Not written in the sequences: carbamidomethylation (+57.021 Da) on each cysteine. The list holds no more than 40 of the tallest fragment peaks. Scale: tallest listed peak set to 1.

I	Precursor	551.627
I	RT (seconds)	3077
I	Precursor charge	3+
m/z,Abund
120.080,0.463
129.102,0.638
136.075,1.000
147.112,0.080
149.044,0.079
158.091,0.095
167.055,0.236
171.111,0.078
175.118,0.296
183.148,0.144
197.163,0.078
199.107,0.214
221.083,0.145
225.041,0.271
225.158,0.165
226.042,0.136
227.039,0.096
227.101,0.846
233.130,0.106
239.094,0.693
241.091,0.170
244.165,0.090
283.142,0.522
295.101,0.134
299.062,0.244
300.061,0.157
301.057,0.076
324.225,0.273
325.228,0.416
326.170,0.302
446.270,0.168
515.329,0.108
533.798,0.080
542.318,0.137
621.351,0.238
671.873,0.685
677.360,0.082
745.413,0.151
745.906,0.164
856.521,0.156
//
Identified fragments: y1 175.118, y5 515.329, y10++ 542.318, y12++ 621.351, y13++ 671.873, y14++ 745.413, y1-NH3 158.091, y10-NH3++ 533.798, a2 283.142, Imm-F 120.080, Imm-Y 136.075
Match: YFTGTPSRVEGIGIR, 90%
Modifications: none | Chemical formula: C74H117N21O22 | Matched intensity: 37% | Backbone bonds with an ion: 6 of 14 | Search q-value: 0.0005 | Protein: Glutamate synthase [NADPH] large chain (gltB, A0A0K2GHL8) | Protein's organism: Nitrospira moscoviensis

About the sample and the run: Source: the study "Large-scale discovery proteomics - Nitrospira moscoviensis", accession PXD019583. The sample derives from Nitrospira moscoviensis. Recorded for this sample: run type: fraction series; strain: M-1; genome: NZ_CP011801.1; material: cells; medium: NOB mineral salts medium with nitrite; setting: membrane bioreactor, steady state; extract: soluble protein fraction, high pH reversed-phase fractionated; fraction: high pH fraction 6. For digestion, trypsin was used. The instrument was Q Exactive.